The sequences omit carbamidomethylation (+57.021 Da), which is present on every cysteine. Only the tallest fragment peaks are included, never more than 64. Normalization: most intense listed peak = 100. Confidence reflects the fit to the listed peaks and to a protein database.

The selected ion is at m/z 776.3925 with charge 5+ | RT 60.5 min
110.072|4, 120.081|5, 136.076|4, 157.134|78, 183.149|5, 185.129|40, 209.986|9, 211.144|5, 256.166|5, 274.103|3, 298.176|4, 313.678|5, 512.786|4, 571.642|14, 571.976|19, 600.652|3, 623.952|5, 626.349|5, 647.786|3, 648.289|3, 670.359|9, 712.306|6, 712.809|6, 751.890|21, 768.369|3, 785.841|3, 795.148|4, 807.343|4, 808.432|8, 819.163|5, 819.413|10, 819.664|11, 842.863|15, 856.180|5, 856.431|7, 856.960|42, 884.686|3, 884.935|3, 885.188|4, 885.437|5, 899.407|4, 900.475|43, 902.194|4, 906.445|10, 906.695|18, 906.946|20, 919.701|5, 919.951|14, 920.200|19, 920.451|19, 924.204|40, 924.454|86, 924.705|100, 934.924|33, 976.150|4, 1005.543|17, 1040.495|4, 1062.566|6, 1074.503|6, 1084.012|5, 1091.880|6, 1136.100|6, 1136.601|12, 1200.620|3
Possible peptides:
- ALASDFPHISACAHEFNPLSPLYSLDVLADASHRR, good, 90%
Precursor error: +6.6 ppm
Share of listed intensity explained: 48%
Source protein: G patch domain-containing protein 2-like (GPATCH2L, Q9NWQ4)
Order not shown by the fragments: A1-L2, S4-F6, P7-I9, S10-H14, P18-L19, S24-D26, V27-D30, A31-R35
Explained peaks:
110.072|4 (immonium H), 120.081|5 (immonium F), 136.076|4 (immonium Y), 157.134|78 (a2), 183.149|5 (int. PL-CO), 185.129|40 (b2), 209.986|9 (unassigned), 211.144|5 (int. PL), 256.166|5 (b3), 274.103|3 (int. ASD), 298.176|4 (int. PLS), 313.678|5 (y5^2), 512.786|4 (y9^2), 571.642|14 (y15^3), 571.976|19 (y15^3 iso1), 600.652|3 (y16^3), 623.952|5 (unassigned), 626.349|5 (y5), 647.786|3 (unassigned), 648.289|3 (unassigned), 670.359|9 (y12^2), 712.306|6 (unassigned), 712.809|6 (unassigned), 751.890|21 (y13^2), 768.369|3 (unassigned), 785.841|3 (unassigned), 795.148|4 (unassigned), 807.343|4 (unassigned), 808.432|8 (y14^2), 819.163|5 (unassigned), 819.413|10 (unassigned), 819.664|11 (unassigned), 842.863|15 (unassigned), 856.180|5 (unassigned), 856.431|7 (unassigned), 856.960|42 (y15^2), 884.686|3 (unassigned), 884.935|3 (unassigned), 885.188|4 (unassigned), 885.437|5 (unassigned), 899.407|4 (unassigned), 900.475|43 (y16^2), 902.194|4 (unassigned), 906.445|10 (unassigned), 906.695|18 (unassigned), 906.946|20 (unassigned), 919.701|5 (unassigned), 919.951|14 (unassigned), 920.200|19 (unassigned), 920.451|19 (unassigned), 924.204|40 (unassigned), 924.454|86 (unassigned), 924.705|100 (unassigned), 934.924|33 (b17^2), 976.150|4 (y26^3), 1005.543|17 (y18^2), 1040.495|4 (unassigned), 1062.566|6 (y19^2), 1074.503|6 (b20-H2O^2), 1084.012|5 (unassigned), 1091.880|6 (y29^3), 1136.100|6 (y20^2), 1136.601|12 (y20^2 iso1), 1200.620|3 (y21^2)

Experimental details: Taxon: Homo sapiens. Sample conditions: strain: U2OS; material: cells; method: Q Exactive HF; fraction: F6. enzyme=trypsin. Acquired with HCD fragmentation.